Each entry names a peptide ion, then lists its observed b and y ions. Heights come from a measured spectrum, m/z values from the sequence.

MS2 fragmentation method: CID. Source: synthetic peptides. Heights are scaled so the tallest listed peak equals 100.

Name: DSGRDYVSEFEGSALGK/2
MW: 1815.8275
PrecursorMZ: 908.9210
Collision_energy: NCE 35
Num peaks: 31
317.218 4 y3
388.255 3 y4
416.189 3 b4
475.287 2 y5
531.216 6 b5
532.309 12 y6
578.749 2 b10++
643.817 3 y12++
661.352 5 y7
671.781 1 b12++
694.279 3 b6
715.297 1 b13++
793.348 15 b7
807.892 3 y15++
808.420 12 y8
851.408 100 y16++
880.380 5 b8
937.463 3 y9
1009.422 16 b9
1024.495 15 y10
1123.563 4 y11
1156.491 10 b10
1285.533 18 b11
1286.626 16 y12
1342.555 4 b12
1401.653 3 y13
1429.587 5 b13
1500.624 13 b14
1613.708 17 b15
1614.776 8 y15
1670.729 6 b16

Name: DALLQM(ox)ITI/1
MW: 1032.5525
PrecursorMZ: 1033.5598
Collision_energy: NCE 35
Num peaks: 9
413.239 1 b4
493.269 5 y4
541.298 3 b5
621.328 8 y5
688.333 23 b6
734.412 9 y6
801.417 100 b7
847.496 8 y7
902.465 59 b8

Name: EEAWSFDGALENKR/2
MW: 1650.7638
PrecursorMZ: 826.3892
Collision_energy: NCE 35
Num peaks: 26
259.092 3 b2
303.214 2 y2
330.130 6 b3
394.225 2 y7++
417.257 14 y3
516.209 5 b4
525.272 3 y9++
546.299 16 y4
568.788 8 y10++
603.241 21 b5
659.383 19 y5
661.828 32 y11++
697.347 51 y12++
730.421 8 y6
750.309 3 b6
761.868 14 y13++
787.442 100 y7
865.336 11 b7
902.469 33 y8
993.395 2 b9
1049.537 30 y9
1106.479 2 b10
1136.569 57 y10
1235.521 3 b11
1322.649 6 y11
1393.686 2 y12

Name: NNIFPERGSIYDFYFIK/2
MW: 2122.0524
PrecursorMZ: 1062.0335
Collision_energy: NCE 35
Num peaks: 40
342.177 13 b3
407.265 13 y3
489.246 3 b4
564.793 4 b10++
570.329 10 y4
586.298 4 b5
598.305 4 y9++
646.325 1 b11++
703.839 16 b12++
704.867 12 y11++
715.341 4 b6
717.397 75 y5
769.388 6 y12++
777.373 28 b13++
817.914 7 y13++
832.424 10 y6
858.904 19 b14++
871.442 7 b7
891.448 19 y14++
928.464 7 b8
932.439 21 b15++
947.991 9 y15++
988.981 6 b16++
995.487 18 y7
1005.012 6 y16++
1015.496 21 b9
1108.571 6 y8
1128.580 21 b10
1195.603 3 y9
1252.625 9 y10
1291.643 16 b11
1406.670 100 b12
1408.726 13 y11
1537.769 7 y12
1553.738 21 b13
1634.821 18 y13
1716.802 28 b14
1781.890 3 y14
1863.870 19 b15
1976.954 9 b16

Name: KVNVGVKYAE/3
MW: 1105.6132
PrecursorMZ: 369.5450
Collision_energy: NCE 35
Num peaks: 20
148.060 14 y1
219.098 1 y2
221.145 2 b4++
249.655 36 b5++
299.190 7 b6++
305.166 5 y5++
333.676 11 y6++
342.214 13 b3
363.237 5 b7++
382.161 2 y3
383.211 4 y7++
441.282 20 b4
444.769 8 b8++
480.287 100 b9++
489.766 14 y9++
498.303 21 b5
510.256 17 y4
597.372 15 b6
609.324 18 y5
666.346 5 y6

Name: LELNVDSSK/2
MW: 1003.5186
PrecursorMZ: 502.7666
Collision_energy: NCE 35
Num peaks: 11
147.113 1 y1
234.145 1 y2
243.134 15 b2
356.218 7 b3
381.703 6 y7++
446.225 9 y8++
470.261 3 b4
535.272 5 y5
649.315 21 y6
762.399 100 y7
858.420 3 b8

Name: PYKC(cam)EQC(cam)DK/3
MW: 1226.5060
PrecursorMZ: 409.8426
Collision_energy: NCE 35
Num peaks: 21
147.113 8 y1
195.113 1 b3++
211.589 2 y3++
261.123 6 b2
262.140 7 y2
275.128 5 b4++
339.649 6 b5++
389.218 26 b3
403.679 100 b6++
420.155 1 y6++
422.170 8 y3
483.694 12 b7++
484.202 45 y7++
541.208 29 b8++
549.249 8 b4
550.229 31 y4
565.734 82 y8++
678.292 1 b5
679.272 3 y5
806.350 2 b6
839.302 7 y6

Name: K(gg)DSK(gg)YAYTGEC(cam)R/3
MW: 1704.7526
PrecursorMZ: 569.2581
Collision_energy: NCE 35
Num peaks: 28
175.119 1 y1
311.634 13 y5++
335.150 14 y2
344.175 2 b4++
358.172 11 b2
393.166 17 y6++
425.706 15 b5++
428.685 1 y7++
445.204 13 b3
461.225 49 b6++
464.192 13 y3
510.216 4 y8++
521.214 83 y4
542.757 100 b7++
593.280 74 b8++
622.261 91 y5
631.285 3 y9++
674.801 9 y10++
686.312 9 b10++
687.342 14 b4
732.315 6 y11++
766.328 4 b11++
785.325 50 y6
850.405 12 b5
856.362 11 y7
921.442 17 b6
1019.425 1 y8
1084.506 4 b7

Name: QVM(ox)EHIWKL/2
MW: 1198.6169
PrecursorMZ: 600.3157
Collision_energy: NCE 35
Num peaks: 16
228.134 10 b2
260.197 55 y2
375.170 2 b3
446.276 92 y3
470.721 8 b7++
486.752 31 y7++
504.212 8 b4
534.768 100 b8++
536.286 14 y8++
559.360 94 y4
641.271 12 b5
696.419 18 y5
754.355 53 b6
825.462 16 y6
940.435 75 b7
972.497 35 y7